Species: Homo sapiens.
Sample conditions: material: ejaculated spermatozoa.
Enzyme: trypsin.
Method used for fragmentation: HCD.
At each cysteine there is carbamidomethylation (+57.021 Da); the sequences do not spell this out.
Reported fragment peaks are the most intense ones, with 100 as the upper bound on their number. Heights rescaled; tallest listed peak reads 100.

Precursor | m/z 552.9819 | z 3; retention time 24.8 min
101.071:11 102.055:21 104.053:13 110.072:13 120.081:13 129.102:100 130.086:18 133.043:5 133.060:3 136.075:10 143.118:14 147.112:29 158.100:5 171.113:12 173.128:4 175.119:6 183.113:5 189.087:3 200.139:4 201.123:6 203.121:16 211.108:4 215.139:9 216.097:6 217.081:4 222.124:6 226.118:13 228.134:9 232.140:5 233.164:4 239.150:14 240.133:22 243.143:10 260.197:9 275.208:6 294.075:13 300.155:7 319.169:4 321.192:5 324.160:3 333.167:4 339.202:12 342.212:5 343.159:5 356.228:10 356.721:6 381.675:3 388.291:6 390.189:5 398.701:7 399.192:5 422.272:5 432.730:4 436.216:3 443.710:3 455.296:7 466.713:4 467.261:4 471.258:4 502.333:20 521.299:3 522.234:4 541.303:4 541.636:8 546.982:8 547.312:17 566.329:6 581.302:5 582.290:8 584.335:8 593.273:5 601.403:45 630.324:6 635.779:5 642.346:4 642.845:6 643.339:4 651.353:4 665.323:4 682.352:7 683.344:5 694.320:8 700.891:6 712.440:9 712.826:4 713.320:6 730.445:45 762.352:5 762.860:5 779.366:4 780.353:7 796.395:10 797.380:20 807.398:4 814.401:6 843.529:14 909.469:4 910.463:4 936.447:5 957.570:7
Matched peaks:
- y1 +K, 147.112
- y2 +L, 260.197
- y3 +K, 388.291
- y4 +N, 502.333
- y5 +V, 601.403
- y6 +E, 730.445
- y7 +L, 843.529
- y7 2+, 422.272
- y8 +N, 957.570
- y11 2+ +QDT, 651.353
- y12 2+ +V, 700.891
- b3 +QKV, 356.228
- b7, 814.401
- y1-H2O, 129.102
- y1-NH3, 130.086
- y6-H2O, 712.440
- y6-H2O 2+, 356.721
- y9-NH3 2+, 521.299
- y11-H2O 2+, 642.346
- y11-NH3 2+, 642.845
- b2-H2O, 239.150
- b2-NH3, 240.133
- b2-H2O 2+, 120.081
- b3-NH3, 339.202
- b4-NH3, 467.261
- b5-H2O, 581.302
- b5-NH3, 582.290
- b6-H2O, 682.352
- b7-H2O, 796.395
- b7-NH3, 797.380
- b7-H2O 2+, 398.701
- b7-NH3 2+, 399.192
- b8-H2O, 909.469
- b8-NH3, 910.463
- a1, 101.071
- precursor-H2O 3+, 546.982
- int. DT-CO, 189.087
- int. VQ-CO, 200.139
- int. TN, 216.097
- int. DT, 217.081
- int. VQ, 228.134
- int. NK, 243.143
- int. VNK, 342.212
- int. VQD, 343.159
- int. VNKL, 455.296
- int. KVQD, 471.258
- imm E, 102.055
ID: QKVQDTNLEVNKLK [confident, 99%]
Monoisotopic mass: 1655.9206 Da; Error: +2.0 ppm; Bonds covered: 10 of 13; Protein: Testis-specific gene 10 protein (TSGA10, Q9BZW7); Residues: 387-400; Observed mass: 1655.924 Da; Residues the ladder does not order: Q1-K2, Q4-T6